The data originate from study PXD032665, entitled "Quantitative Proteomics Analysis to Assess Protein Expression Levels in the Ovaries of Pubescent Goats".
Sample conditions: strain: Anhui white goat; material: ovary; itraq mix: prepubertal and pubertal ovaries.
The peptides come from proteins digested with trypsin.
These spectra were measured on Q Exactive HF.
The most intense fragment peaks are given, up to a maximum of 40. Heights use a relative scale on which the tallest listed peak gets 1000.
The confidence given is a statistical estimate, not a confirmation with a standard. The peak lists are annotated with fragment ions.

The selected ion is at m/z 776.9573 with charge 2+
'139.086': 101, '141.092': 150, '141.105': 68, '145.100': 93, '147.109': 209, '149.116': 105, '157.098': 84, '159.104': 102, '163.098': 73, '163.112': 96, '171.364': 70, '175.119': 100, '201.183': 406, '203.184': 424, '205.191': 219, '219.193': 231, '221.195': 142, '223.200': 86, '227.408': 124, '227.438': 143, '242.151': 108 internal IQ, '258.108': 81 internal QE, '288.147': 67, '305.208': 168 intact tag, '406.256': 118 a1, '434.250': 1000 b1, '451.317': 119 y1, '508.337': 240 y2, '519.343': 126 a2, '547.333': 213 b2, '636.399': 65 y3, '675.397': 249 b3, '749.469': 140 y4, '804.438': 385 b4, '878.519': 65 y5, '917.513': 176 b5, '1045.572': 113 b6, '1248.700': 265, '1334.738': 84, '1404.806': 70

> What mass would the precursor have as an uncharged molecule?
1551.900 Da, from (m/z − 1.00728) × 2.

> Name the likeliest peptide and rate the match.
1. [+304.2054]-EIQELQGK[+304.2054]	confident, 99%

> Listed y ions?
y1, y2, y3, y4 and y5.

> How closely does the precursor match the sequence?
A theoretical m/z of 776.9614 puts the error at -5.2 ppm.

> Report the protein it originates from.
Afadin (AFDN, A0A452FMJ7), residues 1504 to 1511.